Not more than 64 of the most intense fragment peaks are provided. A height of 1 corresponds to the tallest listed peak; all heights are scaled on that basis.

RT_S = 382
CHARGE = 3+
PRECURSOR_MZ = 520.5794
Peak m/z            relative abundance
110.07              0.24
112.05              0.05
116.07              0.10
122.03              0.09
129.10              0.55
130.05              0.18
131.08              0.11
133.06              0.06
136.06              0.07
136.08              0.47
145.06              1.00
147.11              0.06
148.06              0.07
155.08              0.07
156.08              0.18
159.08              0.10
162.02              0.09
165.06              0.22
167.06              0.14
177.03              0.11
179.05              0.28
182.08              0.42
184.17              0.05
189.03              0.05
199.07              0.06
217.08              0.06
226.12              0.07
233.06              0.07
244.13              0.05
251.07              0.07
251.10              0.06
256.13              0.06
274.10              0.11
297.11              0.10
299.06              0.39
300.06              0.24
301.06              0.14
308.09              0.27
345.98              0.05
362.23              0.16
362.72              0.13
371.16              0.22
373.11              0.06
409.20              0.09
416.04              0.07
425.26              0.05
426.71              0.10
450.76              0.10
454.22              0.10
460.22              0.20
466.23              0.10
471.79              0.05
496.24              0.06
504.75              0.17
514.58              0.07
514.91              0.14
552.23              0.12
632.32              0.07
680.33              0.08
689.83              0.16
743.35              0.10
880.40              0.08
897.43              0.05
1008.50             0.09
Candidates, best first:
1. GTQREGNHKPGTDY	99%
PTMs: none; Mass error: +2.5 ppm; Intensity explained: 33%; Cleavages seen: 6 of 13; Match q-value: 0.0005; From protein: Arginase-1 (Arg1, Q61176); Protein positions: 305-318; Neutral mass: 1558.716 Da
Interpreted peaks: 136.08 -> imm(Y), 182.08 -> y(1), 110.07 -> imm(H), 371.16 -> int. PGTD, 504.75 -> b(9)++, 689.83 -> b(13)++, 514.91 -> precursor-NH3+++, 552.23 -> y(5), 274.10 -> int. GTD, 131.08 -> a(2), 297.11 -> y(2), 159.08 -> b(2), 743.35 -> b(7), 1008.50 -> b(9), 409.20 -> y(7)++, 880.40 -> b(8), 680.33 -> y(6), 632.32 -> b(12)++, 514.58 -> precursor-H2O+++, 256.13 -> int. PGT, 496.24 -> b(9)-NH3++

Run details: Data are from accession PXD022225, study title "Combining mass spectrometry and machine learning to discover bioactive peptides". The sample originates from Mus musculus. Sample conditions: material: liver; strain: C57BL/KS; genotype: Lepr db/+; health: lean control; time: age 15 weeks. No protease was added before measurement. Note that fragmentation was by HCD.